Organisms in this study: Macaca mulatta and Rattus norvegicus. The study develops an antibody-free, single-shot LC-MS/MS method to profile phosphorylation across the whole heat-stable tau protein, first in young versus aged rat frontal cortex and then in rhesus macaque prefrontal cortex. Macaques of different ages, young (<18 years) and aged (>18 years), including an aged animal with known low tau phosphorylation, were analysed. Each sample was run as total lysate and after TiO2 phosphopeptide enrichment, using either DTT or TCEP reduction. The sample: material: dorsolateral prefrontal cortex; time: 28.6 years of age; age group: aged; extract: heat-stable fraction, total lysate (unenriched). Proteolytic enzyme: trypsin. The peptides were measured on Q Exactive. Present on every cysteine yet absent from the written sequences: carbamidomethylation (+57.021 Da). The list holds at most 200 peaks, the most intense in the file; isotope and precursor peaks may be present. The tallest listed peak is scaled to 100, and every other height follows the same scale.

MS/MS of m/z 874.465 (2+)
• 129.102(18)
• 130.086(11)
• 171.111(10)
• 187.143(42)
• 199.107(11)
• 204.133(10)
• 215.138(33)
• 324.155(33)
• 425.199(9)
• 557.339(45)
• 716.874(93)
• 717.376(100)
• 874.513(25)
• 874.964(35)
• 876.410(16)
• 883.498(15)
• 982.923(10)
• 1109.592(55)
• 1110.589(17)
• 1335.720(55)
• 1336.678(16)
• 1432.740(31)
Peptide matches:
  TITPPEPEPTGAPQKGK (prob. 90%)
Mods: none
Formula: C77H126N20O26
Intensity explained: 77%
Backbone bonds with an ion: 6 of 16
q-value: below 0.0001
Fragment annotation: 129.102 -> y1-H2O | 130.086 -> y1-NH3 | 171.111 -> internal TP-CO | 187.143 -> a2 | 199.107 -> internal TP | 204.133 -> y2 | 215.138 -> b2 | 324.155 -> internal PPE | 425.199 -> internal TPPE | 557.339 -> y5 | 716.874 -> y14^2 | 717.376 -> y14^2 13C | 883.498 -> y9 | 1109.592 -> y11 | 1110.589 -> y11 13C | 1432.740 -> y14